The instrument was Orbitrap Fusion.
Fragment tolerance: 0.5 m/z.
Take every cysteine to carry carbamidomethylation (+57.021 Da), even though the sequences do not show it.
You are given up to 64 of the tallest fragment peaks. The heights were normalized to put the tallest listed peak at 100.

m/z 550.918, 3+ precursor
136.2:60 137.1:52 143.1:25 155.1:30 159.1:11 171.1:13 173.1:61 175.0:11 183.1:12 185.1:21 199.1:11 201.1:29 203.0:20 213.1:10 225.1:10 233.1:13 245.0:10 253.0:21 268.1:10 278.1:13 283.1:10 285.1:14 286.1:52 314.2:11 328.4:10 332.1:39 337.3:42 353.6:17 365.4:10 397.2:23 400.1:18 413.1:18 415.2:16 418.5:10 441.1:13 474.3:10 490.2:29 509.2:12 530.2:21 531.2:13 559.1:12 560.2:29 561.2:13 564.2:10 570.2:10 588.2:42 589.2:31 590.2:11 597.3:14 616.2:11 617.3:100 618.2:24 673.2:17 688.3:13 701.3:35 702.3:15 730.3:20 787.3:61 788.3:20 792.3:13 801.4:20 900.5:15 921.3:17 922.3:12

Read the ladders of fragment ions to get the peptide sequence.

The 3+ precursor at m/z 550.918 corresponds to a neutral mass of 1649.732 Da.

y series from the C-terminal end, starting value H2O + H+ (19.018):
y(n) 155.1: +136.1 = an open gap
y(n) 286.1: +131.0 = M
y(n) 415.2: +129.1 = E
y(n) 530.2: +115.0 = D
y(n) 617.3: +87.1 = S
y(n) 730.3: +113.0 = L/I
y(n) 787.3: +57.0 = G
Last y ion to whole peptide (MH+): 863.4 = an open gap

Series: b; read from: N-terminus; start: a proton (1.007):
b(n) 441.1: +440.1 = an open gap
b(n) 588.2: +147.1 = F
b(n) 701.3: +113.1 = L/I
b(n) 921.3: +220.0 = a gap that could be G + Y

Given the precursor mass, the b ion at 701.3 and the y ion at 787.3 break bonds that are 163.1 apart: Y

That gives [gap 440.1]FLYGLSDEM[gap 136.1]; these steps do not settle the rest. L is written for L/I.

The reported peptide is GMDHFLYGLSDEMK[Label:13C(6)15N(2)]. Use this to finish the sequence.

440.1 Da is GMDH, whose residues add up to 440.148.
136.1 Da is K[Label:13C(6)15N(2)], whose residues add up to 136.109.
Peptide mass: 1649.731 Da (calculated).

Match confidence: 99%
Ion assignments: 136.2 = immonium Y; 155.1 = y1; 171.1 = b2-18; 268.1 = y2-18; 286.1 = y2; 397.2 = y3-18; 413.1 = a4; 415.2 = y3; 441.1 = b4; 530.2 = y4; 560.2 = a5; 570.2 = b5-18; 588.2 = b5; 617.3 = y5; 618.2 = y5 M+1; 673.2 = a6; 701.3 = b6; 702.3 = b6 M+1; 730.3 = y6; 787.3 = y7; 788.3 = y7 M+1; 921.3 = b8; 922.3 = b8 M+1